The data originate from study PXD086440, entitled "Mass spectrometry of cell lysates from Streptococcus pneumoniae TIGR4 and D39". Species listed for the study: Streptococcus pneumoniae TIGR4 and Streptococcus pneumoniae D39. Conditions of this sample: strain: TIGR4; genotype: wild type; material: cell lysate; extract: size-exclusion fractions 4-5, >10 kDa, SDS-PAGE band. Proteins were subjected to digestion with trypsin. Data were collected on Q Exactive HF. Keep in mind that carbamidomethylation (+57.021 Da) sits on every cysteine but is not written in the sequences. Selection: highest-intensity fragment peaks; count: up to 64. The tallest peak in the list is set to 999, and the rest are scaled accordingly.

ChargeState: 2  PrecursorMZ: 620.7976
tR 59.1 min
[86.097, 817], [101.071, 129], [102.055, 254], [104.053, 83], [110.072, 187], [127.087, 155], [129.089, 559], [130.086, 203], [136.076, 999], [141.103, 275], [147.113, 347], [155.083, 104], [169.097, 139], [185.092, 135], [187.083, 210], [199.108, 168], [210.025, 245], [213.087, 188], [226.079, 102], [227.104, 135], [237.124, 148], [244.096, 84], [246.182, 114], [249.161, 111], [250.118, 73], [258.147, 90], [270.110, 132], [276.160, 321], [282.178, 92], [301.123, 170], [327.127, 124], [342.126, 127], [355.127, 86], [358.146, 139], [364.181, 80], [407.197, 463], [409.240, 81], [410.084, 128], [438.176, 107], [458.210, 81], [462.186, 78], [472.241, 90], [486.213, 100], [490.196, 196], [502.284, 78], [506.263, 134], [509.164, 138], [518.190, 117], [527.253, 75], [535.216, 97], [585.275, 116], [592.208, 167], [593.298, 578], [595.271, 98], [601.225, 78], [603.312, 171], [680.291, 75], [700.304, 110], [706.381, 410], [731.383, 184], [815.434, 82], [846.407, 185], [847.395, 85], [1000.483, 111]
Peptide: AGENYISVMEK
P(correct): 99%
PTMs: none
Error: +0.1 ppm
Matched intensity: 45%
Cleavages seen: 7 of 10
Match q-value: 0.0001
Order taken from the database: G2-Y5
Labelled peaks: imm Y = 136.076, imm L/I = 86.097, y5 = 593.298, y3 = 407.197, y6 = 706.381, y1 = 147.113, y2 = 276.160, imm E = 102.055, y1-NH3 = 130.086, y4 = 506.263, a2 = 101.071, b5-NH3 = 518.190, y10++ = 585.275, b5 = 535.216, y2-H2O = 258.147, b4-NH3 = 355.127, EN internal = 244.096, imm M = 104.053